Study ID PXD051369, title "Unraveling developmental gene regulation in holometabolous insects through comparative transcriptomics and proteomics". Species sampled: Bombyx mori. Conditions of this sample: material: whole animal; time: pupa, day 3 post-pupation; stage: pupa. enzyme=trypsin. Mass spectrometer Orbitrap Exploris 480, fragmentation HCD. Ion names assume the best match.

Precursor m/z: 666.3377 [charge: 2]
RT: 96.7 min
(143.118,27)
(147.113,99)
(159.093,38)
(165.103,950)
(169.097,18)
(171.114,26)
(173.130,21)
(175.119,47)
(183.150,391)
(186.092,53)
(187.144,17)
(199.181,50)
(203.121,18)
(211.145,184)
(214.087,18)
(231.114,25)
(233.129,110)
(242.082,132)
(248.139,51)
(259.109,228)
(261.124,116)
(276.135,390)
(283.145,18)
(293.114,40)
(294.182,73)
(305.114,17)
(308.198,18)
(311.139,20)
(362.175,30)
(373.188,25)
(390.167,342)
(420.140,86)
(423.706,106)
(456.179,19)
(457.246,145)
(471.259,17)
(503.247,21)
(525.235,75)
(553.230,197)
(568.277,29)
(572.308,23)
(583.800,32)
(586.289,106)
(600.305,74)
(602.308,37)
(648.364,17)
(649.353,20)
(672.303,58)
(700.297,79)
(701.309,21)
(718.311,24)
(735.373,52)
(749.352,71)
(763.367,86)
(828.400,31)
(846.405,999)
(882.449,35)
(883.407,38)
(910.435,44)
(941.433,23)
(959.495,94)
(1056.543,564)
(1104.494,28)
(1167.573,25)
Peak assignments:
147.113 → y_1
294.182 → y_2
457.246 → y_3
586.289 → y_4
749.352 → y_5
846.405 → y_6
423.706 → y_6^2
959.495 → y_7
1056.543 → y_8
276.135 → b_2
373.188 → b_3
568.277 → y_4-H2O
828.400 → y_6-H2O
583.800 → y_9-H2O^2
259.109 → b_2-NH3
248.139 → a_2
183.150 → internal PL-CO
211.145 → internal PL
233.129 → internal PY-CO
261.124 → internal PY
283.145 → internal YF-CO
293.114 → internal YE
308.198 → internal PLP
311.139 → internal YF
390.167 → internal PYE
456.179 → internal YEY
471.259 → internal PLPY
553.230 → internal PYEY
600.305 → internal PLPYE
700.297 → internal PYEYF
763.367 → internal PLPYEY
Proposed sequence: FQPLPYEYFK 99%
Precursor error: +0.8 ppm; Bond coverage: 8 of 9; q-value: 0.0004; Stretches of unproven order: F1-Q2